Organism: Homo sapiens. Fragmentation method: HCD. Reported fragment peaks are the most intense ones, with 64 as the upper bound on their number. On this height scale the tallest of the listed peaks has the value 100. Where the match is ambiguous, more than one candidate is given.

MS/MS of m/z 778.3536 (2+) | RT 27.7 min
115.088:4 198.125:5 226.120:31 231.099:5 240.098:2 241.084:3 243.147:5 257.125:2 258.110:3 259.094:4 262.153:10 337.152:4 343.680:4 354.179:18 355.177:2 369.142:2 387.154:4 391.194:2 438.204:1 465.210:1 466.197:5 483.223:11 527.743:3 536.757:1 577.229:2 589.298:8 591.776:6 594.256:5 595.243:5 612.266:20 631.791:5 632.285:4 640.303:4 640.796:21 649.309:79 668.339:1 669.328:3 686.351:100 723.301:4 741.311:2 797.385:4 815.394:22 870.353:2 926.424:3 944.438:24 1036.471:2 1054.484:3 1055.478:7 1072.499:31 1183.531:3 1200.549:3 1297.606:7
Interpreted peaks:
ion	m/z
int. PQ-CO	198.125
int. PQ	226.120
a2	231.099
int. QE-H2O	240.098
b2-H2O	241.084
int. QQ	257.125
int. QE	258.110
b2	259.094
y2	262.153
y6++	343.680
int. PQQ	354.179
int. QEE-H2O	369.142
int. QEE	387.154
y3	391.194
b4-H2O	466.197
int. EPQQ	483.223
y9-H2O++	527.743
y9++	536.757
y5	589.298
y10-H2O++	591.776
b5-H2O	594.256
b5-NH3	595.243
b5	612.266
y11-H2O++	640.303
y11-NH3++	640.796
y11++	649.309
y6-H2O	668.339
y6-NH3	669.328
y6	686.351
b6-H2O	723.301
b6	741.311
y7-H2O	797.385
y7	815.394
b7	870.353
y8-H2O	926.424
y8	944.438
y9-H2O	1054.484
y9-NH3	1055.478
y9	1072.499
y10-NH3	1183.531
y10	1200.549
y11	1297.606
Top candidate: EEPQQEEPPTESR (99%)
Molecular formula: C63H98N18O28; Precursor mass error: +8.3 ppm; Intensity explained: 94%; Bond coverage: 9 of 12; Source protein: X antigen family member 3 (XAGE3, Q8WTP9); Protein positions: 32-44; Residues whose order the peaks leave open: P9-T10, S12-R13